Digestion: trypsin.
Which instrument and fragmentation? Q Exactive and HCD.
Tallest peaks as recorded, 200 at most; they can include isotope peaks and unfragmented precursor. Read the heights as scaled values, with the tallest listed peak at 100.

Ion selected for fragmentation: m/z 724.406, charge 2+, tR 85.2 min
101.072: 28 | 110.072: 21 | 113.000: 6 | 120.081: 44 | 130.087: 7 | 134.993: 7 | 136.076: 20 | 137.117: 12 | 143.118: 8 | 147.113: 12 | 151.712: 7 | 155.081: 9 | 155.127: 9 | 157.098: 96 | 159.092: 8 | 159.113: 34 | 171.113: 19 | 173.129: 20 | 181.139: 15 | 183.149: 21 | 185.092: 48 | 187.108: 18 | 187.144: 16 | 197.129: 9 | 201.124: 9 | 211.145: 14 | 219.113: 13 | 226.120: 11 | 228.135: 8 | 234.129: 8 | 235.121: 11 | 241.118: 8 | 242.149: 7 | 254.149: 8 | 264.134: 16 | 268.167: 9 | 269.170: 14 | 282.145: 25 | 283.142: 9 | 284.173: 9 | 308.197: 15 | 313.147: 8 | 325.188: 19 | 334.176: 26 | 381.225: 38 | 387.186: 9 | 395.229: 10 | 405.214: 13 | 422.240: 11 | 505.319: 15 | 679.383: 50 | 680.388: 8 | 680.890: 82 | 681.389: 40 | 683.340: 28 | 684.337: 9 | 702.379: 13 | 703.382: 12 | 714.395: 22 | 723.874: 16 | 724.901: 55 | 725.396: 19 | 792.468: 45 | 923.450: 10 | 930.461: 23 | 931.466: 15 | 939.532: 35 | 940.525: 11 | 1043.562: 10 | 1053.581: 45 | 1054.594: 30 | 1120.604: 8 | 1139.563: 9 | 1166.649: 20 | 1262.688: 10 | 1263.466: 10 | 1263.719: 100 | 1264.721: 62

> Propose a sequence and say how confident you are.
SPPLNFLSSPVQR[Label:13C(6)]
Estimated confidence: 99%

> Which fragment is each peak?
101.072 [imm Q] | 120.081 [imm F] | 157.098 [a2] | 173.129 [int(LS-CO)] | 181.139 [y1] | 183.149 [int(PL-CO)] | 185.092 [b2] | 197.129 [int(PV)] | 201.124 [int(LS)] | 211.145 [int(PL)] | 228.135 [int(LN)] | 254.149 [a3] | 264.134 [b3-H2O] | 282.145 [b3] | 308.197 [int(PPL)] | 325.188 [int(PLN)] | 395.229 [b4] | 422.240 [int(PPLN)] | 505.319 [y4] | 679.383 [y6] | 680.388 [y6 13C] | 680.890 [y12++] | 681.389 [y12++ 13C] | 792.468 [y7] | 939.532 [y8] | 1053.581 [y9] | 1263.719 [y11] | 1264.721 [y11 13C]

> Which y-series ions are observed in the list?
y1, y4, y6, y7, y8, y9, y11 and y12.

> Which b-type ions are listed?
b2, b3 and b4.

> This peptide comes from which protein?
Exportin-4 (XPO4, Q9C0E2), residues 737 to 749.

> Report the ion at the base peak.
The peak at m/z 1263.719 comes from y11, that is, the last 11 residues (PLNFLSSPVQR), charge 1+.